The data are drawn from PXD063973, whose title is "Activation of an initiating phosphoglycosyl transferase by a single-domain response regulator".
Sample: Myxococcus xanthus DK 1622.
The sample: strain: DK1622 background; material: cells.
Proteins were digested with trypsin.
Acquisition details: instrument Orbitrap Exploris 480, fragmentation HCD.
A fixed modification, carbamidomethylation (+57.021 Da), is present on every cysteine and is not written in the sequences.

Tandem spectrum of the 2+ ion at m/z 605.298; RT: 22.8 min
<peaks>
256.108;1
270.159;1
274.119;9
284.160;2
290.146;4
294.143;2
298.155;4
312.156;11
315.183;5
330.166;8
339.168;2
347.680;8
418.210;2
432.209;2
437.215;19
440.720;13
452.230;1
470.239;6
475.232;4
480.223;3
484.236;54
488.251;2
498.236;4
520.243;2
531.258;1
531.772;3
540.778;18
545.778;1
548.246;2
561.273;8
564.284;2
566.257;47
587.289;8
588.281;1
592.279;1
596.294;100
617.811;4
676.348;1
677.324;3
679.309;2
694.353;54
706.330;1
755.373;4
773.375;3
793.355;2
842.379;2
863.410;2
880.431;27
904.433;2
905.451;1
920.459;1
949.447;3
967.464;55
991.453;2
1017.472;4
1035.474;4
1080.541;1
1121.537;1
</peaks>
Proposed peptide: ELSWKEFDR
Estimated confidence: 99%
Other possibilities: none found
PTMs: none
Molecular formula: C55H80N14O17
Cleavages seen: 8 of 8
Protein match: Phosphoribosyl transferase domain protein (MXAN_1075, Q1DDD8)
Measured neutral mass: 1208.581 Da
Stretches of unproven order: none
Fragment annotation: precursor-18^2+ at 596.294, y7 at 967.464, y5 at 694.353, y7^2+ at 484.236, y4 at 566.257, y6 at 880.431, y3 at 437.215, y8^2+ at 540.778, y6^2+ at 440.720, b3-18 at 312.156, SW internal at 274.119, b3 at 330.166, y5^2+ at 347.680, WK internal at 315.183, b6-18 at 755.373, y2 at 290.146, b4-18 at 498.236, y7-18^2+ at 475.232, b8 at 1035.474, b8-18 at 1017.472, y8-18^2+ at 531.772, y5-17 at 677.324, y7-18 at 949.447, y4-18 at 548.246, y6-17 at 863.410, KEFD internal at 520.243, y5-17^2+ at 339.168, y6-17^2+ at 432.209, y8 at 1080.541, y5-18 at 676.348, SWKE internal at 531.258, SW-18 internal at 256.108, b7 at 920.459